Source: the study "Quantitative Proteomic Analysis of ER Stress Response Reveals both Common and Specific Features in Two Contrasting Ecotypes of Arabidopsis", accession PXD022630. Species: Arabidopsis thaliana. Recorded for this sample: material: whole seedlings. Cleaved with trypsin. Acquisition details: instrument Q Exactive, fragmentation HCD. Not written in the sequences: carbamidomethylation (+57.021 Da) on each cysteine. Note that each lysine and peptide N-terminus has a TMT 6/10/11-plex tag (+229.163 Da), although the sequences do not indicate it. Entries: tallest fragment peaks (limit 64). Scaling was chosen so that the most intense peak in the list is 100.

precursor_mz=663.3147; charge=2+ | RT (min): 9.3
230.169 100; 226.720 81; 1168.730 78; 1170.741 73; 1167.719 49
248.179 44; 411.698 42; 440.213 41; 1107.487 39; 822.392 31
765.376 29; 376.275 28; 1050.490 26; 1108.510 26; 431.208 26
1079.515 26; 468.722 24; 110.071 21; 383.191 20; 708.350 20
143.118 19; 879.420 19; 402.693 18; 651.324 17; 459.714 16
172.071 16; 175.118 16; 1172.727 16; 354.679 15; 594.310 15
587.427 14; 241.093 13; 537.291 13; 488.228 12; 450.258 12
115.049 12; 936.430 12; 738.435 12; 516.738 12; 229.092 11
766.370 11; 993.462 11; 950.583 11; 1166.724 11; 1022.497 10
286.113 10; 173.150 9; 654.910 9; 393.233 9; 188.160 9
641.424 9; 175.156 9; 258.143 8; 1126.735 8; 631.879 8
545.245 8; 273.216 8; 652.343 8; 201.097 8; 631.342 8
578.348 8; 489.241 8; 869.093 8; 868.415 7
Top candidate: YGSGGGGGGGGGGLS - 0.99
Mods: only the fixed ones | Formula: C51[13C]4H85N16[15N]O21 | Precursor error: -4.7 ppm | Species: Arabidopsis thaliana | Termini: one end was not made by the enzyme | Stretches of unproven order: L14-S15
Matched peaks:
393.23: b(1)+
450.26: b(2)+
537.29: b(3)+
594.31: b(4)+
651.32: b(5)+
708.35: b(6)+
765.38: b(7)+
822.39: b(8)+
879.42: b(9)+
936.43: b(10)+
993.46: b(11)+
1050.49: b(12)+
1107.49: b(13)+
258.14: y(3)-H2O+
1022.50: a(12)+
1079.52: a(13)+
230.17: cleaved tag
766.37: b(7)+ iso1